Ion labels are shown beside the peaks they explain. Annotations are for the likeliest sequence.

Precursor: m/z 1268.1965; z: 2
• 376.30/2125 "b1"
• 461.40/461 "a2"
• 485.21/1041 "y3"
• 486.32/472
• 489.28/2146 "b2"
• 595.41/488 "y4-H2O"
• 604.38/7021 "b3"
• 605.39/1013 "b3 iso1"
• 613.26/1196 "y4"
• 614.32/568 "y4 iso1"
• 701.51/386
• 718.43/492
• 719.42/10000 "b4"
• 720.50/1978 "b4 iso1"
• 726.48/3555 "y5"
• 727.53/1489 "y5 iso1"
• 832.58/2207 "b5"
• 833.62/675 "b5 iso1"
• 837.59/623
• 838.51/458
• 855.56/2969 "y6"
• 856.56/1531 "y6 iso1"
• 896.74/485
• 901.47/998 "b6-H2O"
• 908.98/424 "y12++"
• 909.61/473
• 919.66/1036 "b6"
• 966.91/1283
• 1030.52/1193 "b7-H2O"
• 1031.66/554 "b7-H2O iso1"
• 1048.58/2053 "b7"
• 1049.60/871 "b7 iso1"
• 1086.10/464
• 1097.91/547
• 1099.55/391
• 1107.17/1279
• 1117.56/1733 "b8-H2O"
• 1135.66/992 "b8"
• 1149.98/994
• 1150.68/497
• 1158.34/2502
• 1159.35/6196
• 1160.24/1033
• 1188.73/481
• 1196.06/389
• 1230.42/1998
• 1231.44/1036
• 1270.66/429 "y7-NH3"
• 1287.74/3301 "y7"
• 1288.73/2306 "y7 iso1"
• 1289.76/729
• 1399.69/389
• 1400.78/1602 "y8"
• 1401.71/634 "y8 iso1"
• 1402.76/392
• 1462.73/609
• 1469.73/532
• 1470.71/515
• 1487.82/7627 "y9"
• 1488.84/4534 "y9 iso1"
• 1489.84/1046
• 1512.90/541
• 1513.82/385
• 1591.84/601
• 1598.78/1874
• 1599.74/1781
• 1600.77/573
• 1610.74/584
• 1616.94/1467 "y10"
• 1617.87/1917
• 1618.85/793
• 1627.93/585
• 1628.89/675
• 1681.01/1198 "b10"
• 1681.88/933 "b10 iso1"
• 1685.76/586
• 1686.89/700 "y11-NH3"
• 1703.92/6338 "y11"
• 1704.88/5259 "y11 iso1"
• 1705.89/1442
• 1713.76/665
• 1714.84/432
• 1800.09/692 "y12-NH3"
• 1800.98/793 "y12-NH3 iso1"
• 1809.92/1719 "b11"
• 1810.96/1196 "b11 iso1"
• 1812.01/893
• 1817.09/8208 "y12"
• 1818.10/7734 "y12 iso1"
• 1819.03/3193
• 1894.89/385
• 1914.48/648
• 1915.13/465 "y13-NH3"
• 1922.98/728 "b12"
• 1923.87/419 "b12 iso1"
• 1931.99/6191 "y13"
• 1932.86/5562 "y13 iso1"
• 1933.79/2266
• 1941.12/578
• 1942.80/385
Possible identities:
1. [iTRAQ8plex]-ALDDISESIK[iTRAQ8plex]ELQFYR	99%
PTMs: an iTRAQ 8-plex tag on the N-terminus and an iTRAQ 8-plex tag on K10 | Chemical formula: C100[13C]14H183N27[15N]2O35 | Precursor error: -2.3 ppm | Backbone bonds with an ion: 13 of 15 | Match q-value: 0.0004 | From protein: Oligoribonuclease, mitochondrial (Rexo2, Q5U1X1) | Position in protein: 196-211 | Measured neutral mass: 2534.378 Da | Order taken from the database: F14-R16

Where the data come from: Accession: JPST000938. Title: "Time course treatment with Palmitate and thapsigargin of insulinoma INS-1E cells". Organism: Rattus rattus. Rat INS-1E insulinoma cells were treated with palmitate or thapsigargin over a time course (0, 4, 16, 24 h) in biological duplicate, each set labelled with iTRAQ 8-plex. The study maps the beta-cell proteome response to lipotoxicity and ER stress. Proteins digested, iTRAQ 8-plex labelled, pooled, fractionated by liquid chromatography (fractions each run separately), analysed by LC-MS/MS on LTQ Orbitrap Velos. Conditions of this sample: material: INS-1E insulinoma cells; strain: INS-1E. Proteolysis: trypsin. The measurements used LTQ Orbitrap Velos as the mass spectrometer and CID for fragmentation. Fragment masses are of low resolution, good to about 0.5 m/z.